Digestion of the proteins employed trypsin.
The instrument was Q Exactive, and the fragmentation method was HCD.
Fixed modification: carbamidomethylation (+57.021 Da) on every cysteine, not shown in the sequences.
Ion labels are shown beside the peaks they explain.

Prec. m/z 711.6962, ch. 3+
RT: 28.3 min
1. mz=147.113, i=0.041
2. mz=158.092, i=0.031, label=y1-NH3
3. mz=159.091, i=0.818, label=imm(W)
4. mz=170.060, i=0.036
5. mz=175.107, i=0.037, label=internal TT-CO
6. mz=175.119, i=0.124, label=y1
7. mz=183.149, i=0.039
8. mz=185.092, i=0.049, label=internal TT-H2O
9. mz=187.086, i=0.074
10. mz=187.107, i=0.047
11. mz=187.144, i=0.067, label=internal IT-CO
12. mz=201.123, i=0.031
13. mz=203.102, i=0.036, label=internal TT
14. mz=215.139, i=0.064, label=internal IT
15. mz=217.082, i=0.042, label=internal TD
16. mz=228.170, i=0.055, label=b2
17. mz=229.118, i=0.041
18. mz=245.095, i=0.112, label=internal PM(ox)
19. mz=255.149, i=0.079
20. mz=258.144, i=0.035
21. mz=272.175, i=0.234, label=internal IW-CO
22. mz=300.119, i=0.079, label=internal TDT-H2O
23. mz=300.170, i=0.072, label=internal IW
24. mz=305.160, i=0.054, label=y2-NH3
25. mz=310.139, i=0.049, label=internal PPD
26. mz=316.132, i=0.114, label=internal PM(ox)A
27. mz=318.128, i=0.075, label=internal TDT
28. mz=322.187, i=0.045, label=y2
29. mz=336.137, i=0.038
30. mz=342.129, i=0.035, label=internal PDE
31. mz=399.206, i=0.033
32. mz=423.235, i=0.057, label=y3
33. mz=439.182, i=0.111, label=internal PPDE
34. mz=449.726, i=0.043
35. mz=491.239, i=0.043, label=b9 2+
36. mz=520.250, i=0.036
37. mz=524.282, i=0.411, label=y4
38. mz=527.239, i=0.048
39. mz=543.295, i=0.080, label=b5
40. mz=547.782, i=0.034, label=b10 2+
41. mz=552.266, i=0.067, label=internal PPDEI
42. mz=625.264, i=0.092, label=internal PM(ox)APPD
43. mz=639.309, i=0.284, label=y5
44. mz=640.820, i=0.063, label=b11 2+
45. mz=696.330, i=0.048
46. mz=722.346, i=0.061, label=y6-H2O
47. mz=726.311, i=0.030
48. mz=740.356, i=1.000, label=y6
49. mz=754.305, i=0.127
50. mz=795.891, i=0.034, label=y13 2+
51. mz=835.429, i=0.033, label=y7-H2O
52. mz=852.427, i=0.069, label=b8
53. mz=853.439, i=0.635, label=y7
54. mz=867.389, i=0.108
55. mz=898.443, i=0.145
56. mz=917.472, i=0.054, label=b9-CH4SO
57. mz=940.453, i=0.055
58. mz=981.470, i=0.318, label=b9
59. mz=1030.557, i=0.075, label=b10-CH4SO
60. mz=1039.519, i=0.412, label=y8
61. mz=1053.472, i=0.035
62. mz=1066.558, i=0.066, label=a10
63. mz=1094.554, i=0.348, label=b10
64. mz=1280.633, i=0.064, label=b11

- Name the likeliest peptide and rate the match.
  KVPM(ox)APPDEIWITDTTFR
P(correct): 99%
Close rivals: none close

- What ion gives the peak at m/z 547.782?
  m/z 547.782 is labelled b10 2+, which refers to the first 10 residues (KVPMAPPDEI), charge 2+.

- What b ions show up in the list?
  b2, b5, b8, b9, b10 and b11.

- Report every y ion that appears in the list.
  y1, y2, y3, y4, y5, y6, y7, y8 and y13.